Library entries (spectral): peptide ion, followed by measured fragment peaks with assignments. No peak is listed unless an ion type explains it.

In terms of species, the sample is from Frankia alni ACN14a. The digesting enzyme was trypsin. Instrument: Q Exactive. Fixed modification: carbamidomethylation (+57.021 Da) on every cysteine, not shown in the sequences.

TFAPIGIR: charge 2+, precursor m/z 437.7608
70.066/57 [Imm-P]
74.061/41 [a1]
86.097/51 [Imm-L/I]
120.081/158 [Imm-F]
141.102/22 [internal AP-CO]
158.094/18 [y1-NH3]
169.098/25 [internal AP]
175.119/84 [y1]
183.149/53 [internal PI-CO]
191.118/38 [internal FA-CO]
211.143/22 [internal PI]
219.113/14 [internal FA]
221.129/999 [a2]
249.123/428 [b2]
268.166/19 [internal PIG]
278.184/278 [y5(2+)]
302.149/17 [b3-H2O]
313.702/16 [y6(2+)]
320.159/30 [b3]
328.199/21 [y3-NH3]
345.224/104 [y3]
381.251/12 [internal PIGI]
458.309/78 [y4]
538.337/33 [y5-NH3]
555.361/517 [y5]
609.372/26 [y6-NH3]
626.399/407 [y6]
773.470/12 [y7]
Reliability: secure, 99%